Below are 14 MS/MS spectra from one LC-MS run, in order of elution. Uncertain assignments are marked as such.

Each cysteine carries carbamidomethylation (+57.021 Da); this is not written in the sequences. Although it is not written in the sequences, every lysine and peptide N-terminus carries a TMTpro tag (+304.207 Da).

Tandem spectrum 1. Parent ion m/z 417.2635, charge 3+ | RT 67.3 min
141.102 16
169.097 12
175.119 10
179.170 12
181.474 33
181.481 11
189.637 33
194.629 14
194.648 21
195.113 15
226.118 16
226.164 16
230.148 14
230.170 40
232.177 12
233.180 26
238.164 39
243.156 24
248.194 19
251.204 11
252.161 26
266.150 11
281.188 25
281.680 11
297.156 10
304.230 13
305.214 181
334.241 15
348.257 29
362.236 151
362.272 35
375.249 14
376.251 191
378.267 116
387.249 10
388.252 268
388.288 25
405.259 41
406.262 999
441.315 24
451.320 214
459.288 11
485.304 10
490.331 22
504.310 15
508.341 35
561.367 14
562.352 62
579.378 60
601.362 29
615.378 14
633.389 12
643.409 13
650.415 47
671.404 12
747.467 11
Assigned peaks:
y1 451.320
y1²⁺ 226.164
y3 579.378
y4 650.415
y5 747.467
b1 406.262
b4 671.404
y3-H2O 561.367
y3-NH3 562.352
y3-NH3²⁺ 281.680
y4-NH3 633.389
b2-H2O 485.304
a1 378.267
a4 643.409
int(PA-CO) 141.102
int(PA) 169.097
int(PP) 195.113
int(PAG) 226.118
int(PPA) 266.150
int(PAGA) 297.156
cleaved tag 305.214
Candidate: TPPAGAK (0.98)
Error: -0.0 ppm | Protein: Proteasome adapter and scaffold protein ECM29 (ECPAS, Q5VYK3)

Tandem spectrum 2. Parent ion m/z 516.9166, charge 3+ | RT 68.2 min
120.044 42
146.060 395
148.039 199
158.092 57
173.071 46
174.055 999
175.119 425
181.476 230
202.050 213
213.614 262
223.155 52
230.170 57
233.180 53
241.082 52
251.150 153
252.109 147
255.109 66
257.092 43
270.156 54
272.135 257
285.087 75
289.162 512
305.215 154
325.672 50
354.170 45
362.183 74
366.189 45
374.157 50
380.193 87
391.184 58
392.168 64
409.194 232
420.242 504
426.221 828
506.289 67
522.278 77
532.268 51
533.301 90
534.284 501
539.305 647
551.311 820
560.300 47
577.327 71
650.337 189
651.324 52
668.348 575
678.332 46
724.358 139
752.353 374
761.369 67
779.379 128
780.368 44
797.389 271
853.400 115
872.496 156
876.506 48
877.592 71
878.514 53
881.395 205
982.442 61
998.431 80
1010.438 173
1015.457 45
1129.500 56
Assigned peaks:
y1 175.119
y2 289.162
y3 426.221
y3²⁺ 213.614
y4 539.305
y4²⁺ 270.156
y5 668.348
y6 797.389
y7 1015.457
y8 1129.500
b1 420.242
b2 534.284
b3 752.353
b4 881.395
b5 1010.438
y1-NH3 158.092
y2-NH3 272.135
y3-NH3 409.194
y4-NH3 522.278
y5-H2O 650.337
y5-NH3 651.324
y5-H2O²⁺ 325.672
y6-H2O 779.379
y6-NH3 780.368
y7-NH3 998.431
a2 506.289
a3 724.358
a4 853.400
a5 982.442
int(LH-CO) 223.155
int(LH) 251.150
int(HN) 252.109
int(ELH-H2O) 362.183
int(ELH) 380.193
cleaved tag 305.215
Candidate: DNW(diox)EELHNR (0.90)
Error: -0.6 ppm | Protein: Puromycin-sensitive aminopeptidase (Npepps, Q11011)

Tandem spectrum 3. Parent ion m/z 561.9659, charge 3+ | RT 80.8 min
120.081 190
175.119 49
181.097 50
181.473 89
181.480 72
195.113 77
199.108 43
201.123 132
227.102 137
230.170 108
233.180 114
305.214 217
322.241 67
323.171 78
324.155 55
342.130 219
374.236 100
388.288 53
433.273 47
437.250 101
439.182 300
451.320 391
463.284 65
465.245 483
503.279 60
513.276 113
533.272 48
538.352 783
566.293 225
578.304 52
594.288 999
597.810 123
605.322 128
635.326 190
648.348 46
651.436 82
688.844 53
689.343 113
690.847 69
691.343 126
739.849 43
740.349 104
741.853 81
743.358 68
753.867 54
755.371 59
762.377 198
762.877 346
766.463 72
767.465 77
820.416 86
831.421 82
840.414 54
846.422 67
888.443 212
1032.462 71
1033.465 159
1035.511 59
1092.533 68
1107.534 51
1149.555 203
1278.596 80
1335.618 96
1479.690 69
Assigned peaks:
y1 451.320
y2 538.352
y3 651.436
y4 766.463
b1 465.245
b2 594.288
b3 691.343
b6 1032.462
a1 437.250
a2 566.293
int(EPP) 324.155
int(PED) 342.130
int(PPED) 439.182
cleaved tag 305.214
y4 iso1 767.465
b6 iso1 1033.465
Candidate: CEPPEDISK at M+1 (0.90)
Protein: MAP7 domain-containing protein 2 (Map7d2, A2AG50)

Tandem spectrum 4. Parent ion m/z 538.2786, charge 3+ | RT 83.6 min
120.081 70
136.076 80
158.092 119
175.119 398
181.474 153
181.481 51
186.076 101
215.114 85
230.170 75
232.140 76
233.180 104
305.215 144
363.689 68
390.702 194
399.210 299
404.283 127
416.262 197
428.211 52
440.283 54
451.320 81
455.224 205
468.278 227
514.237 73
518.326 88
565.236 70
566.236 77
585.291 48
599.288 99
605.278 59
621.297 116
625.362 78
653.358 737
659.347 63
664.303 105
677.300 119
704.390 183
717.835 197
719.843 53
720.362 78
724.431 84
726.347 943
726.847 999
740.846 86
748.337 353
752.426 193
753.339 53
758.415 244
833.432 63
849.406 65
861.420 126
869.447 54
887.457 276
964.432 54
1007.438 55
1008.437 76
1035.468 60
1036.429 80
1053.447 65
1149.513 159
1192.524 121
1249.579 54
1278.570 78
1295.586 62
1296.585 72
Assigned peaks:
y1 175.119
y2 232.140
y4 416.262
y7 659.347
y8 758.415
y9²⁺ 455.224
y12²⁺ 605.278
b1 404.283
b2 518.326
b4 704.390
y1-NH3 158.092
y2-NH3 215.114
y10-NH3 1007.438
y12-NH3 1192.524
cleaved tag 305.215
Candidate: VNADEVGGEALGR plus a sodium ion in place of a proton (+21.982 Da), site not determined (0.90)

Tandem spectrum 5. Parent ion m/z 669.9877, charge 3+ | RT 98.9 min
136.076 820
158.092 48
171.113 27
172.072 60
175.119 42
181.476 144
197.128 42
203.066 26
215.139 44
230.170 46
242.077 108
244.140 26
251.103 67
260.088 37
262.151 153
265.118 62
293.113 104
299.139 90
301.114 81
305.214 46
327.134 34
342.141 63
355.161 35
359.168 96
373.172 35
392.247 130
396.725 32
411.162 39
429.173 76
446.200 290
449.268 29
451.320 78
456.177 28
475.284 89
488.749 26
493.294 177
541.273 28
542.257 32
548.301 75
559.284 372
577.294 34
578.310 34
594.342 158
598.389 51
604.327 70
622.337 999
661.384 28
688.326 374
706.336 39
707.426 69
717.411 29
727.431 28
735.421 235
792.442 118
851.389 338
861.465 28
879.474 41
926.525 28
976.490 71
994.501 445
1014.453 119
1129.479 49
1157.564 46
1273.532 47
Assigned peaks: none
Candidate: unidentified

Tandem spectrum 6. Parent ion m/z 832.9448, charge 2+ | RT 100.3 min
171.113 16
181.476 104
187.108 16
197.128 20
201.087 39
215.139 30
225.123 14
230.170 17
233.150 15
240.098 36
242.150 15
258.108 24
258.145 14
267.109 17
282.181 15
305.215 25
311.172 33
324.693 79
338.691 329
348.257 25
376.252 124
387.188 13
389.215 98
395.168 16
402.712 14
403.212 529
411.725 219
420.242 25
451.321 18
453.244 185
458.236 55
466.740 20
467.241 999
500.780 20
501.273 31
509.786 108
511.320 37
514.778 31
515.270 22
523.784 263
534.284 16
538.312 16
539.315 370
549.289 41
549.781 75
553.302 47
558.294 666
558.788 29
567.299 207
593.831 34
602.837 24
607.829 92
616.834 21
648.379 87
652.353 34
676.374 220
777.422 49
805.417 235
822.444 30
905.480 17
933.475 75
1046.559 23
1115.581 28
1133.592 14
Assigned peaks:
y2 233.150
b1 376.252
b2 539.315
b3 676.374
b4 805.417
b5 933.475
b6 1046.559
b6²⁺ 523.784
b7 1133.592
b7²⁺ 567.299
b8²⁺ 616.834
b9²⁺ 652.353
y2-H2O 215.139
b6-H2O²⁺ 514.778
b6-NH3²⁺ 515.270
b7-H2O 1115.581
b7-H2O²⁺ 558.294
b7-NH3²⁺ 558.788
b8-H2O²⁺ 607.829
a1 348.257
a2 511.320
a3 648.379
a4 777.422
a5 905.480
int(VA) 171.113
int(SV) 187.108
int(AE) 201.087
int(EQ-H2O) 240.098
int(QL) 242.150
int(EQ) 258.108
int(SVA) 258.145
int(HE) 267.109
int(SVAE) 387.188
int(HEQ) 395.168
cleaved tag 305.215
Candidate: AYHEQLSVAEIT (0.99)
Error: +0.5 ppm

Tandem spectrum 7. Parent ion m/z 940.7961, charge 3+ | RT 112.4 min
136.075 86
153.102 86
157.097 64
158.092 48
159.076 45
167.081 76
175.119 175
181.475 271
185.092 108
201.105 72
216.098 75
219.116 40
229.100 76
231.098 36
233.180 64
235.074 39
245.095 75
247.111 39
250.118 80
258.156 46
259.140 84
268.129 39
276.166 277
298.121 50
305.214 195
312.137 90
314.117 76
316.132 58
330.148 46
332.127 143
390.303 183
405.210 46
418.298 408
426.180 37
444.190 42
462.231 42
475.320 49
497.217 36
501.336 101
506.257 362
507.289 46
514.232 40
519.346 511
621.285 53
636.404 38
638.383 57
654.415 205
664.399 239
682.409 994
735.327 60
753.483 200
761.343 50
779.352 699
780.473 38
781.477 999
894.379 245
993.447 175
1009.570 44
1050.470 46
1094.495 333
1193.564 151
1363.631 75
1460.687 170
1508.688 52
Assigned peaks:
y1 175.119
y2 276.166
y3 405.210
y4 506.257
y5 621.285
y7 779.352
y8 894.379
y9 993.447
y10 1094.495
y11 1193.564
b1 418.298
b2 519.346
b3 682.409
b4 781.477
b6 1009.570
y1-NH3 158.092
y2-H2O 258.156
y2-NH3 259.140
y7-H2O 761.343
y13-CH4SO 1363.631
y14-CH4SO 1460.687
b2-H2O 501.336
b3-H2O 664.399
a1 390.303
a3 654.415
a4 753.483
int(PS-CO) 157.097
int(TG) 159.076
int(PS-H2O) 167.081
int(PS) 185.092
int(PM-CO) 201.105
int(TGG) 216.098
int(M(ox)V-CO) 219.116
int(PM) 229.100
int(TE) 231.098
int(SM(ox)) 235.074
int(M(ox)V) 247.111
int(PMT-H2O) 312.137
int(PSM(ox)-H2O) 314.117
int(PMT) 330.148
int(PSM(ox)) 332.127
int(PMTGG) 444.190
Imm-Y 136.075
cleaved tag 305.214
Candidate: ITYVPMTGGAPSM(ox)VTVDGTDTETR at M+1 (0.50); else ITYVPM(ox)TGGAPSMVTVDGTDTETR at M+1 (0.40)
The fragments leave the site open.
Protein: Tenascin (Tnc, Q80YX1)

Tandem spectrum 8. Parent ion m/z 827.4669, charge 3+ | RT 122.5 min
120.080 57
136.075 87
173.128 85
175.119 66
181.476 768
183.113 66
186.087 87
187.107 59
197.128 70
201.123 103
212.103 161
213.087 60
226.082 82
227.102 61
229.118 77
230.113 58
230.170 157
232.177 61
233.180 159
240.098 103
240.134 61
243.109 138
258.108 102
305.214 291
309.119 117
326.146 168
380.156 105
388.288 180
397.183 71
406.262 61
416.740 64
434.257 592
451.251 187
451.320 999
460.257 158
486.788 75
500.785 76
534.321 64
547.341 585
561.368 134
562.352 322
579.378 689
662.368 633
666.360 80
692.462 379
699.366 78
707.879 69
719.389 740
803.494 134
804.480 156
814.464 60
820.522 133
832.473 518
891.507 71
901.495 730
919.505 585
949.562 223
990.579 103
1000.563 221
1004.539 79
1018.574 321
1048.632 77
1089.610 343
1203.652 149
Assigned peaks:
y1 451.320
y2 579.378
y3 692.462
y4 820.522
y5 949.562
y6 1048.632
b1 434.257
b2 547.341
b3 662.368
b4 719.389
b5 832.473
b6 919.505
b7 1018.574
b8 1089.610
b9 1203.652
y2-H2O 561.368
y2-NH3 562.352
y4-NH3 803.494
b5-H2O 814.464
b6-H2O 901.495
b7-H2O 1000.563
a1 406.262
a5 804.480
a6 891.507
a7 990.579
int(IS-CO) 173.128
int(IS-H2O) 183.113
int(AN) 186.087
int(SV) 187.107
int(IS) 201.123
int(QT-H2O) 212.103
int(IN(deam)) 229.118
int(QT) 230.113
int(EQ-H2O) 240.098
int(NQ) 243.109
int(EQ) 258.108
cleaved tag 305.214
Candidate: EIN(deam)GISVANQTVEQLQK (0.99)
Error: +0.4 ppm

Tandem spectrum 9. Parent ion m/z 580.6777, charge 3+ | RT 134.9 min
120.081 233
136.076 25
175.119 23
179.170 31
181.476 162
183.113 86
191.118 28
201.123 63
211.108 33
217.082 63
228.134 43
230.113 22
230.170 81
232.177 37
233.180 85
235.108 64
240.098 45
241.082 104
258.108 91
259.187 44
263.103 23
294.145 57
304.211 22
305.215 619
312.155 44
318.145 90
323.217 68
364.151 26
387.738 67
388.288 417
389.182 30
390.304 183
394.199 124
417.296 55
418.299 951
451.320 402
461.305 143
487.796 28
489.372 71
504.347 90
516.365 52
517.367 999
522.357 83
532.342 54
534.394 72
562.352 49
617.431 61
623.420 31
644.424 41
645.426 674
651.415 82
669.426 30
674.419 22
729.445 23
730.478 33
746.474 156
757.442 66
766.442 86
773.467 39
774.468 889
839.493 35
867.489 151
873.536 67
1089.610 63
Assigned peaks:
y1 451.320
y2 522.357
y3 669.426
y4 766.442
y5 867.489
b1 418.299
b2 517.367
b3 645.426
b4 774.468
b5 873.536
y2-H2O 504.347
y3-H2O 651.415
b4-NH3 757.442
a1 390.304
a2 489.372
a3 617.431
a4 746.474
int(VT-H2O) 183.113
int(VT) 201.123
int(VQ) 228.134
int(QE-CO) 230.113
int(QE-H2O) 240.098
int(QE) 258.108
Imm-F 120.081
cleaved tag 305.215
Candidate: LVQEVTD(-h2o)FAK (0.75)

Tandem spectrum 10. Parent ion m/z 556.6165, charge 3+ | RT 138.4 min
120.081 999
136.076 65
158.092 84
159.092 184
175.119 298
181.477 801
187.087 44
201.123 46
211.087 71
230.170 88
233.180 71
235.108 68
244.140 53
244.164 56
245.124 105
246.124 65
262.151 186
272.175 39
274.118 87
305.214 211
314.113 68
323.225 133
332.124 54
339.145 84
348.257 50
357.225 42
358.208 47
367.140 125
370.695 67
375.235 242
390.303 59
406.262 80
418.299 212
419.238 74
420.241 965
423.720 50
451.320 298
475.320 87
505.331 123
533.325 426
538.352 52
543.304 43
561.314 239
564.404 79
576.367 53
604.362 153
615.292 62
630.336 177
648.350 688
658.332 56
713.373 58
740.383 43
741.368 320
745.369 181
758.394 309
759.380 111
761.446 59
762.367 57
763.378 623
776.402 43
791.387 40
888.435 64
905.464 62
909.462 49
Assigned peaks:
y1 175.119
y2 262.151
y3 375.235
y4 561.314
y5 630.336
y6 758.394
y7 905.464
b1 420.241
b2 533.325
b3 648.350
b4 763.378
y1-NH3 158.092
y2-H2O 244.140
y2-NH3 245.124
y3-H2O 357.225
y3-NH3 358.208
y4-H2O 543.304
y6-H2O 740.383
y6-NH3 741.368
y6-H2O²⁺ 370.695
y7-NH3 888.435
b4-H2O 745.369
a2 505.331
int(LS) 201.123
Imm-F 120.081
Imm-W 159.092
cleaved tag 305.214
Candidate: DLDDFQS(-h2o)WLSR (0.90)
Error: +0.1 ppm

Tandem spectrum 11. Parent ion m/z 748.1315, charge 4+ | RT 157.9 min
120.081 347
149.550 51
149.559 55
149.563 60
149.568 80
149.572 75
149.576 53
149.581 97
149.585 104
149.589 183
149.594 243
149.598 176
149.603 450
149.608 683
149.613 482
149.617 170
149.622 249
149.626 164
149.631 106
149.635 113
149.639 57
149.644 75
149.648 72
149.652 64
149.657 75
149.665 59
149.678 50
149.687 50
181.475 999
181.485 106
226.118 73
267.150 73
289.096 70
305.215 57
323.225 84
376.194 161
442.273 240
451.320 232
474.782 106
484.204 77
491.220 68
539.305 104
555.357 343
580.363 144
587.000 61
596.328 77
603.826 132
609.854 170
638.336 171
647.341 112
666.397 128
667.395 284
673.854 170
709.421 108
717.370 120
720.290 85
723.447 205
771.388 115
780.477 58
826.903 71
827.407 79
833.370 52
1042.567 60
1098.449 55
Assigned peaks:
y1 451.320
y2 580.363
y3 667.395
y4 780.477
y6 1042.567
b1 442.273
b2 555.357
b4 723.447
b6²⁺ 474.782
b7²⁺ 539.305
b8²⁺ 603.826
b9²⁺ 647.341
b12²⁺ 826.903
b9-H2O²⁺ 638.336
b10-H2O²⁺ 673.854
int(PQEE) 484.204
Imm-F 120.081
cleaved tag 305.215
b12²⁺ iso1 827.407
Candidate: HIPAPQEESACQFFFDLSEK at M+1 (0.99)
Protein: CWF19-like protein 1 (Cwf19l1, Q8CI33)

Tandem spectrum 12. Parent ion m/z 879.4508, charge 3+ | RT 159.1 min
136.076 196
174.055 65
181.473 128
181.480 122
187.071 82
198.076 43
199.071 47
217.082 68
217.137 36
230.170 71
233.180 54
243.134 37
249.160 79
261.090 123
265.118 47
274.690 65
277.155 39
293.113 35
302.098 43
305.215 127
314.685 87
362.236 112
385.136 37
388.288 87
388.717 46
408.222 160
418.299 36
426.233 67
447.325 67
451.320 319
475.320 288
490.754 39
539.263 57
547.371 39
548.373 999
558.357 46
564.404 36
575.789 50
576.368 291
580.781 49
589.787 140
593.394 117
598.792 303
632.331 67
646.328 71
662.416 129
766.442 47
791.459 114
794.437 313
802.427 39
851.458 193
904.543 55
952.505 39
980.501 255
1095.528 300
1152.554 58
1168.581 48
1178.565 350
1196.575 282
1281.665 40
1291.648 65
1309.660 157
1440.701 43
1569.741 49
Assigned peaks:
y1 451.320
y2 548.373
y2²⁺ 274.690
y3 662.416
y4 791.459
y5 904.543
b1 362.236
b2 475.320
b3 576.368
b4 794.437
b5 851.458
b6 980.501
b7 1095.528
b8 1196.575
b9 1309.660
b10 1440.701
b11 1569.741
b3-H2O 558.357
b8-H2O 1178.565
b9-H2O 1291.648
a2 447.325
a4 766.442
a6 952.505
a8 1168.581
a9 1281.665
int(GE) 187.071
int(DT-H2O) 199.071
int(DT) 217.082
int(LE) 243.134
int(YL-CO) 249.160
int(ME) 261.090
int(EY-CO) 265.118
int(YL) 277.155
int(EY) 293.113
int(GED) 302.098
Imm-Y 136.076
cleaved tag 305.215
Candidate: GITW(diox)GEDTLMEYLENPK (0.90)
Error: -1.2 ppm | Protein: Cytochrome c, somatic (Cycs, P62897)

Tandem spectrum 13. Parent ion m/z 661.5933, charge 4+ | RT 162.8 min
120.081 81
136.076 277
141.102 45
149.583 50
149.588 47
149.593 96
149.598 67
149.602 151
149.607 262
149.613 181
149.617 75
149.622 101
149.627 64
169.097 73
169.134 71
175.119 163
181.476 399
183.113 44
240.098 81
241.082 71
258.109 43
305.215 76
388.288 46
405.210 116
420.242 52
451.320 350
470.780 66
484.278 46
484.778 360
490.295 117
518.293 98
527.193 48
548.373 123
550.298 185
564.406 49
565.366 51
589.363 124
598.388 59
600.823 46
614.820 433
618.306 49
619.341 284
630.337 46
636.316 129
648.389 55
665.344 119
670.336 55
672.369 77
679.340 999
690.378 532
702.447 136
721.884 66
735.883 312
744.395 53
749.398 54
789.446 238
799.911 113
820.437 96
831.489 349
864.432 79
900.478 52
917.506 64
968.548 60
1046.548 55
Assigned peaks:
y1 451.320
y2 598.388
b1 420.242
b3 636.316
b4 749.398
b5 820.437
b3-H2O 618.306
Imm-F 120.081
Imm-Y 136.076
cleaved tag 305.215
Candidate: DESLAYYIENQFHEFK at M+2 (0.75)

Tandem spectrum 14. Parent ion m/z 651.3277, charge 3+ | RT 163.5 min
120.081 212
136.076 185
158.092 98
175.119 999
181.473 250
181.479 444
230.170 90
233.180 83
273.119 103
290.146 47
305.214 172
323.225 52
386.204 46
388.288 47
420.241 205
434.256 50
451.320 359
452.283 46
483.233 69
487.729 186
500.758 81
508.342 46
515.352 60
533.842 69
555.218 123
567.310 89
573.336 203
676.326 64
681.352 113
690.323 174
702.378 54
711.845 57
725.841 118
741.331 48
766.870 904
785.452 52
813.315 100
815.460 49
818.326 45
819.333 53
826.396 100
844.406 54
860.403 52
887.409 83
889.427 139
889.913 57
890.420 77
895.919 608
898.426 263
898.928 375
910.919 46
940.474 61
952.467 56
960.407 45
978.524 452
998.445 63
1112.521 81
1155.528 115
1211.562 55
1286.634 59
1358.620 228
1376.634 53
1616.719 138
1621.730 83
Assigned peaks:
y1 175.119
y2 290.146
y5 573.336
y6 702.378
y7 815.460
y8 978.524
y13²⁺ 766.870
b1 420.241
b2 567.310
b3 681.352
y1-NH3 158.092
y2-NH3 273.119
y3-NH3 386.204
y10-NH3 1155.528
Imm-F 120.081
Imm-Y 136.076
cleaved tag 305.214
Candidate: DFNVGDYIEAVLDR with a sodium ion in place of a proton (+21.982 Da) (unlocalised) (0.90)

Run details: The study's record names Homo sapiens and Mus musculus. Sample conditions: run type: fraction series; material: hippocampus; tmt channels: wild type and Crbn knockout mice (4 each); fraction: 10. Protease: trypsin. These are HCD spectra acquired on Orbitrap Eclipse.